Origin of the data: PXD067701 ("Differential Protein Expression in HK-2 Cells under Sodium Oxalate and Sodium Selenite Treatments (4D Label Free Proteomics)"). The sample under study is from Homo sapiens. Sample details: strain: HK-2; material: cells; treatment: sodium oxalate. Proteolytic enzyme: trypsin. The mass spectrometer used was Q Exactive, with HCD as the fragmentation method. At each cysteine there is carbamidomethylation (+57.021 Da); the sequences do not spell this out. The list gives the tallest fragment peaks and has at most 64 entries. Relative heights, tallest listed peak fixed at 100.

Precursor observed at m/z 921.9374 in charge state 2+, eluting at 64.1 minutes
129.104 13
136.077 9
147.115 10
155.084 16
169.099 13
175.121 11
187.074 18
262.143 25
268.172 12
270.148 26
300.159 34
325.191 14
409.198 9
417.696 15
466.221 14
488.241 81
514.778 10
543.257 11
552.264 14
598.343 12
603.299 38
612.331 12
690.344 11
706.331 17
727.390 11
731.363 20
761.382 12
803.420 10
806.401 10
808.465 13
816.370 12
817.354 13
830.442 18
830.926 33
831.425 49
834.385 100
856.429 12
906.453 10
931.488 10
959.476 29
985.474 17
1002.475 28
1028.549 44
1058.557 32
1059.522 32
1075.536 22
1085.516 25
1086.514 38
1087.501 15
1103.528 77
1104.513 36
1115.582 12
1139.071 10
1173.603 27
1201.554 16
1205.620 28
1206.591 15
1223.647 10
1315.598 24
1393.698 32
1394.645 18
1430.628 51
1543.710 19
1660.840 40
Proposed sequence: GEIIDNDTEEEFYLR, 0.99
PTMs: none
Molecular formula: C80H119N19O31
Calculated monoisotopic mass: 1841.8319 Da
Cleavages seen: 11 of 14
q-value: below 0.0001
Protein match: Beta-catenin-like protein 1 (CTNNBL1, Q8WYA6)
Neutral mass: 1841.860 Da
Residues the ladder does not order: G1-E2, F12-L14
Labelled peaks:
1430.628,y11
1086.514,y8
300.159,b3
1315.598,y10
1543.710,y12
187.074,b2
985.474,y7
1201.554,y9
856.429,y6
598.343,y4
175.121,y1
727.390,y5
136.077,Y immonium